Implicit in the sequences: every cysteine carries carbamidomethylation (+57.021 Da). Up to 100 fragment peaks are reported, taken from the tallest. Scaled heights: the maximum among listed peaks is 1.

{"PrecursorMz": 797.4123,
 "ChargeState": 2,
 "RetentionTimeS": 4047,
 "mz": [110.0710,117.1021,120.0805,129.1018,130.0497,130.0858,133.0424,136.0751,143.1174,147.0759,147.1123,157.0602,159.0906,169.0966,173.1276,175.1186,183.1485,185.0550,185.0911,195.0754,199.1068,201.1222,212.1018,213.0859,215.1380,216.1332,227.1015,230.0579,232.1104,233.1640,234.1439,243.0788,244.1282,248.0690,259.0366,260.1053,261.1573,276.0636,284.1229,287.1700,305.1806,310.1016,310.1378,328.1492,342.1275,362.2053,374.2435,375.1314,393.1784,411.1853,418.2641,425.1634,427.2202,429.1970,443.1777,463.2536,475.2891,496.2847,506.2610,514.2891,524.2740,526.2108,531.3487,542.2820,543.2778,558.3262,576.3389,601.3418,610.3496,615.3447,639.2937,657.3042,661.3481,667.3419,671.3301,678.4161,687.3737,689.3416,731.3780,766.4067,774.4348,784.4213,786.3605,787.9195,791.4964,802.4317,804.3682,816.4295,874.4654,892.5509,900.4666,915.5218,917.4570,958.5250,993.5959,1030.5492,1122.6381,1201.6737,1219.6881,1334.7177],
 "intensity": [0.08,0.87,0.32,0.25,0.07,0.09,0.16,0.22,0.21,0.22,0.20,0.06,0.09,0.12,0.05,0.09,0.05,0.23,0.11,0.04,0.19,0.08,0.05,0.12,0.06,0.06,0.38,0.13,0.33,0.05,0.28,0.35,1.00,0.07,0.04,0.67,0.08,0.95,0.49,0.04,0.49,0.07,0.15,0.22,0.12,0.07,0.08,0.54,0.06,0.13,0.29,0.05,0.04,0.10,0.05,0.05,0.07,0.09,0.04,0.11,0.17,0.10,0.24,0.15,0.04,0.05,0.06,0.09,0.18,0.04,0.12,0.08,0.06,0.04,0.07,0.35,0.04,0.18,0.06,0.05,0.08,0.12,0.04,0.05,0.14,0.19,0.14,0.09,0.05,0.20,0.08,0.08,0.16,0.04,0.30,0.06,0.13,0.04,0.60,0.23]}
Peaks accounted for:
* 147.1123 = y1 +K
* 234.1439 = y2 +S
* 305.1806 = y3 +A
* 418.2641 = y4 +I
* 531.3487 = y5 +L
* 678.4161 = y6 +F
* 791.4964 = y7 +L
* 892.5509 = y8 +T
* 993.5959 = y9 +T
* 1122.6381 = y10 +E
* 1219.6881 = y11 +P
* 610.3496 = y11^2
* 1334.7177 = y12 +D
* 260.1053 = b2 +VC
* 375.1314 = b3 +D
* 129.1018 = y1-H2O
* 130.0858 = y1-NH3
* 216.1332 = y2-H2O
* 287.1700 = y3-H2O
* 1201.6737 = y11-H2O
* 601.3418 = y11-H2O^2
* 232.1104 = a2
* 310.1378 = internal PET-H2O
* 328.1492 = internal PET
* 342.1275 = internal DPE
* 362.2053 = internal TLF
* 374.2435 = internal LFL
* 429.1970 = internal PETT
* 443.1777 = internal DPET
* 463.2536 = internal TTLF
* 475.2891 = internal TLFL
* 542.2820 = internal PETTL
* 120.0805 = F immonium
* 133.0424 = C(cam) immonium
Peptide: VCDPETTLFLIASK
Reliability: 99%
Also possible: none
Backbone bonds with an ion: 12 of 13
Observed mass: 1592.810 Da

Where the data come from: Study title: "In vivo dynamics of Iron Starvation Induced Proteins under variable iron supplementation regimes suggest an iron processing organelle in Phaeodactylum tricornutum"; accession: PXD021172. This one is from Phaeodactylum tricornutum. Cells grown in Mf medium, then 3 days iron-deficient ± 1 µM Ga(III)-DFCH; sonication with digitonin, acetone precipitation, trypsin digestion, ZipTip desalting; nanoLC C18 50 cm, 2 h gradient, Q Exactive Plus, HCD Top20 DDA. Sample details: material: cells. Enzyme: trypsin. Spectra from Q Exactive Plus.